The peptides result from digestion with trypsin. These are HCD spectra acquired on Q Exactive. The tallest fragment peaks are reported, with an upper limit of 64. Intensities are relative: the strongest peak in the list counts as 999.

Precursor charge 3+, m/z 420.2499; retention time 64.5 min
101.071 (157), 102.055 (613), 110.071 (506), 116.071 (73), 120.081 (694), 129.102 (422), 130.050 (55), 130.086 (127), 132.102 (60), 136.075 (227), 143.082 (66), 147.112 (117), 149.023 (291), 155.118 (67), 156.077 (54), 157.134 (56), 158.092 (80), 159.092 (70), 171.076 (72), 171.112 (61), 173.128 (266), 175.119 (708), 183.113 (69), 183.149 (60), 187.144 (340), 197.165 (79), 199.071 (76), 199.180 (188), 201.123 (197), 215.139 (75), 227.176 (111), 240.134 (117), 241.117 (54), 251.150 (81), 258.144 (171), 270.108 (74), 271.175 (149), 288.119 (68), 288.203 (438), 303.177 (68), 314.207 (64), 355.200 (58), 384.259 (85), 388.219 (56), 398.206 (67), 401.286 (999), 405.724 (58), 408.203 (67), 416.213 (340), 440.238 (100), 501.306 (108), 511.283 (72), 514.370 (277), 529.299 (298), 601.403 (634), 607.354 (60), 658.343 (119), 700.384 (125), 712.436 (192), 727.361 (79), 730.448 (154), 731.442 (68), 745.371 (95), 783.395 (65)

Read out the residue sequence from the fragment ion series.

In neutral form, the 3+ precursor at m/z 420.2499 has a mass of 1257.728 Da.

y ions: C-terminus first, starting mass water plus a proton (19.018):
y1 175.119: +156.101 = R
y2 288.203: +113.084 = L/I
y3 401.286: +113.083 = L/I
y4 514.370: +113.084 = L/I
y5 601.403: +87.033 = S
y6 730.448: +129.045 = E
MH+ exceeds the last y ion by 528.29, corresponding to a gap (residues unknown)

b-ion ladder, read starting at the N-terminus, from a single proton (1.007):
b2 258.144: +257.137 = a gap that fits E + K, or R + T (order open)
b4 416.213: +158.069 = a gap that fits A + S, or G + T (order open)
b5 529.299: +113.086 = L/I
b6 658.343: +129.044 = E
b7 745.371: +87.028 = S

The steps fix <gap 257.137><gap 158.069>LESLLLR, where a mass stands for residues that they leave open. Leu and Ile weigh the same, so both are written L.

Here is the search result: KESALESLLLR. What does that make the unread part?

257.137 Da is KE, whose residues add up to 257.138.
158.069 Da is SA, whose residues add up to 158.069.
Total: 1257.729 Da calculated, 1257.728 Da from the precursor.

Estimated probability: 0.99
Fragment annotation:
- 175.12: y1
- 288.20: y2
- 401.29: y3
- 514.37: y4
- 601.40: y5
- 730.45: y6
- 501.31: y9++
- 258.14: b2
- 416.21: b4
- 529.30: b5
- 658.34: b6
- 745.37: b7
- 158.09: y1-NH3
- 271.18: y2-NH3
- 384.26: y3-NH3
- 712.44: y6-H2O
- 240.13: b2-H2O
- 241.12: b2-NH3
- 398.21: b4-H2O
- 511.28: b5-H2O
- 727.36: b7-H2O
- 388.22: a4
- 173.13: SL-CO internal
- 183.11: SL-H2O internal
- 199.18: LL-CO internal
- 201.12: SL internal
- 227.18: LL internal
- 270.11: ESA-H2O internal
- 288.12: ESA internal
- 314.21: SLL internal
- 102.06: imm E